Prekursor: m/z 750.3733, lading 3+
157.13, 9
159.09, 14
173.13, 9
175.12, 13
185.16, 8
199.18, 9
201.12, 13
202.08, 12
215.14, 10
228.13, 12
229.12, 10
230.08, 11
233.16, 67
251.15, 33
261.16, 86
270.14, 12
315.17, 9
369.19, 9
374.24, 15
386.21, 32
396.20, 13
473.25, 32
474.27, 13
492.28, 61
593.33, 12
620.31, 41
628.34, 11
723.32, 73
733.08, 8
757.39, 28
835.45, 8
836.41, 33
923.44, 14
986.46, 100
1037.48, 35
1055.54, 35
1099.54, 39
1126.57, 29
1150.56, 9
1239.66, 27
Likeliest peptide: HLYTLEGGDIINSLCFSPNR - 99%
Monoisotopic mass: 2248.0947 Da
Intensity explained: 59%
Backbone bonds with an ion: 13 of 19
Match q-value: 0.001
Measured neutral mass: 2248.098 Da
Order not shown by the fragments: H1-L2, Y3-L5, G7-D9, P18-N19
Fragment annotation:
175.12,y1
386.21,y3
473.25,y4
620.31,y5
723.32,y6
836.41,y7
923.44,y8
1037.48,y9
1150.56,y10
251.15,b2
628.34,b5
757.39,b6
986.46,b9
1099.54,b10
369.19,y3-NH3
396.20,b3-H2O
173.13,internal SL-CO
201.12,internal SL
202.08,internal NS
215.14,internal TL
228.13,internal IN
229.12,internal DI
230.08,internal GGD
315.17,internal INS

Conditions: Digestion enzyme: trypsin. Instrument of acquisition: Q Exactive.